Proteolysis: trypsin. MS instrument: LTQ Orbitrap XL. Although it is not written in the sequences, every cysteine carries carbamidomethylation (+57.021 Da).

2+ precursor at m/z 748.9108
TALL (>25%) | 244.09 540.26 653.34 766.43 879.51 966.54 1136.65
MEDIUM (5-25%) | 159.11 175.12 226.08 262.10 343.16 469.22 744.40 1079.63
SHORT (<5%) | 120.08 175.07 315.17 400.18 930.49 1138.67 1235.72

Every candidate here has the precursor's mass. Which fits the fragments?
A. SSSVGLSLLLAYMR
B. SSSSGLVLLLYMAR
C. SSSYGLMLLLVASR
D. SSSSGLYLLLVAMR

SSSVGLSLLLAYMR, option A.

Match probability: 0.85
Alternative assignments: SSSVGLSLLLAFM[+15.9949]R (0.10)
Peak identities, taking the likeliest candidate: y10 1136.65 | y8 966.54 | b3-H2O 244.09 | y6 766.43 | y5 653.34 | y7 879.51 | y4 540.26 | y9 1079.63 | y1 175.12 | y3 469.22 | b4-H2O 343.16 | b3 262.10 | b2 175.07 | b5-H2O 400.18 | y11 1235.72